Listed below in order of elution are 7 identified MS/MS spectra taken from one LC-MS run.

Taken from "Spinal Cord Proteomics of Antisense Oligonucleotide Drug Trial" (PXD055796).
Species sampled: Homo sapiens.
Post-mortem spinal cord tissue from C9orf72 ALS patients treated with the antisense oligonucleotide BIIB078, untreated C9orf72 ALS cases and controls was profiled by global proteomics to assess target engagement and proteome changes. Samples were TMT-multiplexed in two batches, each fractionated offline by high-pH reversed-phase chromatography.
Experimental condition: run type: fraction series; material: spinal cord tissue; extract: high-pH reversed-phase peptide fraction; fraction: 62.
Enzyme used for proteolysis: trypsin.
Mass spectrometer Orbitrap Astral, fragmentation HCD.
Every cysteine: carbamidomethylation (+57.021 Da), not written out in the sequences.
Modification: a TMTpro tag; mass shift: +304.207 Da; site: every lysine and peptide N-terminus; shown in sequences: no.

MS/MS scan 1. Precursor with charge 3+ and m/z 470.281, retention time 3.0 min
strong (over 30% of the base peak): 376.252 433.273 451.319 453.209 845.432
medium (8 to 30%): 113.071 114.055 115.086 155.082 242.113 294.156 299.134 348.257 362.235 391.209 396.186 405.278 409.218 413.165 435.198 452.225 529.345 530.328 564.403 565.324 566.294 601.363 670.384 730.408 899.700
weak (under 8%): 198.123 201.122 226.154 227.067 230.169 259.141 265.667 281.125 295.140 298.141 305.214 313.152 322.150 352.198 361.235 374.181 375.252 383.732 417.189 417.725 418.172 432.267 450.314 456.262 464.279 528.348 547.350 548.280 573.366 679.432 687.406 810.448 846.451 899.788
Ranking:
1) GAPAEDIK | 0.99
Mods: only the fixed ones; Backbone bonds with an ion: 7 of 7; From protein: Catenin delta-2 (CTNND2, Q9UQB3); Observed mass: 1407.821 Da
Marked peaks: [(298.141, "int PAE"), (305.214, "tag ion"), (362.235, "b1"), (405.278, "a2"), (413.165, "int PAED"), (433.273, "b2"), (451.319, "y1"), (464.279, "prec-H2O^3"), (530.328, "b3"), (564.403, "y2"), (573.366, "a4"), (601.363, "b4"), (679.432, "y3"), (730.408, "b5"), (845.432, "b6")]

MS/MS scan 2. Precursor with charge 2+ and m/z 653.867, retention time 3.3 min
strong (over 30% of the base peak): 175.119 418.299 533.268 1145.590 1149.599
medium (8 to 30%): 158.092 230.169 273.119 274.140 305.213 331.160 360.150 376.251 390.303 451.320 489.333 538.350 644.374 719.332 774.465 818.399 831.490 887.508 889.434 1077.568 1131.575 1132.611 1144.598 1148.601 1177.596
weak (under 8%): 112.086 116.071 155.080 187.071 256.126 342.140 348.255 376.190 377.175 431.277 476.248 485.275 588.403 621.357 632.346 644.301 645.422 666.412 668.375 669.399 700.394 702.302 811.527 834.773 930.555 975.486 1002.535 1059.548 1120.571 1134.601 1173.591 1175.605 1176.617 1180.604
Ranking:
1) IAVGEGVSDR | 0.99
Mods: only the fixed ones; Backbone bonds with an ion: 8 of 9; From protein: Synaptic vesicle membrane protein VAT-1 homolog (VAT1, Q99536); Observed mass: 1305.719 Da
Marked peaks: [(112.086, "immonium R-NH3"), (158.092, "y1-NH3"), (175.119, "y1"), (187.071, "int GE"), (273.119, "y2-NH3"), (305.213, "tag ion"), (360.150, "y3-NH3"), (377.175, "y3"), (390.303, "a1"), (418.299, "b1"), (476.248, "y4"), (489.333, "b2"), (533.268, "y5"), (588.403, "b3"), (644.301, "y6-H2O"), (645.422, "b4"), (702.302, "y7-NH3"), (719.332, "y7"), (774.465, "b5"), (818.399, "y8"), (831.490, "b6"), (889.434, "y9"), (930.555, "b7"), (1132.611, "b9")]

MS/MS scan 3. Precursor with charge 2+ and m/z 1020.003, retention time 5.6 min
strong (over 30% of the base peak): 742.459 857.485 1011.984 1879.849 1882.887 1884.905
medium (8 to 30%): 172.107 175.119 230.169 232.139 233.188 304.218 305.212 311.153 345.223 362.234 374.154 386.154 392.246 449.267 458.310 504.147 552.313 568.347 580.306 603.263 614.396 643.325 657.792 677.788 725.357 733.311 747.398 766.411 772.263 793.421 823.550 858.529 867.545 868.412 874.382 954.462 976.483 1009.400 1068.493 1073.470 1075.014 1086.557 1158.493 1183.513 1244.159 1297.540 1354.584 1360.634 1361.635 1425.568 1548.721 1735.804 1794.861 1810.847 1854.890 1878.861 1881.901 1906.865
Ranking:
1) SGMVNCNDDQGVLLGR | 0.99
Mods: only the fixed ones; Backbone bonds with an ion: 13 of 15; From protein: Protein-glutamine gamma-glutamyltransferase 2 (TGM2, P21980); Observed mass: 2037.991 Da
Marked peaks: [(175.119, "y1"), (232.139, "y2"), (305.212, "tag ion"), (345.223, "y3"), (392.246, "b1"), (449.267, "b2"), (458.310, "y4"), (504.147, "int NCND"), (552.313, "a3"), (580.306, "b3"), (614.396, "y6"), (742.459, "y7"), (793.421, "b5"), (857.485, "y8"), (1086.557, "y10"), (1297.540, "b9"), (1360.634, "y12"), (1361.635, "y12 M+1")]

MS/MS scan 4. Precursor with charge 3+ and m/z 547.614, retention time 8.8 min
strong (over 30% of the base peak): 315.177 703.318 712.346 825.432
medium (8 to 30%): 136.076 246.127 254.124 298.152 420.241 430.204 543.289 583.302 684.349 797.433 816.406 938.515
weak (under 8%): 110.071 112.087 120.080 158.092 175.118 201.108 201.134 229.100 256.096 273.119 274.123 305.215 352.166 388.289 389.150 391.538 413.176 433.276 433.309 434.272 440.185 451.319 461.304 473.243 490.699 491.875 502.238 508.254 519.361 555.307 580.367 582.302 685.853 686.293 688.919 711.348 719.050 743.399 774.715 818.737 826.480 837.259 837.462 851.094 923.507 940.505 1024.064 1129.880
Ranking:
1) DYELLCLDGT[Dehydrated]R | 0.85
Mods: dehydration on T10; Backbone bonds with an ion: 9 of 10; From protein: Serotransferrin (TF, P02787); Observed mass: 1639.820 Da
Marked peaks: [(112.087, "immonium R-NH3"), (136.076, "immonium Y"), (158.092, "y3^2"), (175.118, "y1"), (246.127, "int LC-CO"), (274.123, "int LC"), (298.152, "y3-NH3"), (305.215, "tag ion"), (315.177, "y3"), (352.166, "y6^2"), (389.150, "int CLD"), (413.176, "y4-NH3"), (420.241, "b1"), (430.204, "y4"), (543.289, "y5"), (555.307, "a2"), (583.302, "b2"), (684.349, "a3"), (686.293, "y6-NH3"), (703.318, "y6"), (712.346, "b3"), (797.433, "a4"), (816.406, "y7"), (825.432, "b4"), (938.515, "b5")]

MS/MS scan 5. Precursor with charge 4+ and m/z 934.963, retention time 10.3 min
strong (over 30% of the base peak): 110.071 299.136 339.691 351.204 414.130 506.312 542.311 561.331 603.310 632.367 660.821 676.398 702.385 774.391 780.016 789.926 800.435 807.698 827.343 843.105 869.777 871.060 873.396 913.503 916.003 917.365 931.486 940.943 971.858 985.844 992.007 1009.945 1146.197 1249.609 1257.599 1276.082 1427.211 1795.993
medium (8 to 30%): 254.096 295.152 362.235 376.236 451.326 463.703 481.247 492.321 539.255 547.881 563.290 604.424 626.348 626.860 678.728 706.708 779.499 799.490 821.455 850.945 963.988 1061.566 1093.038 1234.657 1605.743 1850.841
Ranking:
1) GAGAASSTDSLDTLSN[Deamidated]GPEGCMVAVATSRSEK via the M+1 peak | 0.85
Mods: deamidation on N16; Backbone bonds with an ion: 9 of 31; From protein: Neurofilament heavy polypeptide (NEFH, P12036); Observed mass: 3735.823 Da (M+1 peak)
Marked peaks: [(362.235, "b1"), (451.326, "y1"), (561.331, "b4"), (626.860, "y9^2"), (632.367, "b5"), (676.398, "y10^2"), (992.007, "y16^2"), (1093.038, "y18^2"), (1257.599, "y21^2")]

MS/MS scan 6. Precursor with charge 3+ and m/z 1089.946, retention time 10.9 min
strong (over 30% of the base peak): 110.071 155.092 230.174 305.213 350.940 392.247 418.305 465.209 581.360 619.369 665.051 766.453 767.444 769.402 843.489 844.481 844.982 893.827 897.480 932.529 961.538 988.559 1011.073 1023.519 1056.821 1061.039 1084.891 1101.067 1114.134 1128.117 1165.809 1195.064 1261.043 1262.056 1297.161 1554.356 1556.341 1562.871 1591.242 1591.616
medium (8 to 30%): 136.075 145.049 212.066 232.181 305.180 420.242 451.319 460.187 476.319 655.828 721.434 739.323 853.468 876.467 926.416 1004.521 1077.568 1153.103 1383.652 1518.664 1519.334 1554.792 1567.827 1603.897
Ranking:
1) IYWGTATTGKPHVAYFVPMSK via the M+1 peak | 0.90
Mods: only the fixed ones; Backbone bonds with an ion: 9 of 20; From protein: Tyrosine--tRNA ligase, cytoplasmic (YARS1, P54577); Observed mass: 3266.816 Da (M+1 peak)
Marked peaks: [(110.071, "immonium H"), (136.075, "immonium Y"), (305.213, "tag ion"), (418.305, "b1"), (451.319, "y1"), (581.360, "b2"), (766.453, "y4"), (767.444, "b3"), (844.481, "b10^2"), (844.982, "b10^2 M+1"), (961.538, "b12^2"), (1011.073, "b13^2"), (1128.117, "b15^2")]

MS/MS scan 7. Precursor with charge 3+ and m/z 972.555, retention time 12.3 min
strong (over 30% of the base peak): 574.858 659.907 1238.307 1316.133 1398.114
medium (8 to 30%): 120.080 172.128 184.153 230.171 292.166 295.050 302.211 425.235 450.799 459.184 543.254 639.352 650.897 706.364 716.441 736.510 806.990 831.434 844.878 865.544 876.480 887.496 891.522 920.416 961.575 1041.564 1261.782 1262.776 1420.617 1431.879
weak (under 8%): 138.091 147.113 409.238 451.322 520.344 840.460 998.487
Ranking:
1) KYFTLGLPTGSTPLGCYK | 0.90
Mods: only the fixed ones; Backbone bonds with an ion: 8 of 17; From protein: Glucosamine-6-phosphate deaminase 1 (GNPDA1, P46926); Observed mass: 2914.643 Da
Marked peaks: [(120.080, "immonium F"), (450.799, "b2^2"), (451.322, "y1"), (574.858, "b4^2"), (650.897, "b6-H2O^2"), (659.907, "b6^2"), (716.441, "b7^2"), (806.990, "b9-NH3^2"), (831.434, "y4"), (1041.564, "y6"), (1261.782, "b5"), (1262.776, "b5 M+1"), (1431.879, "b7")]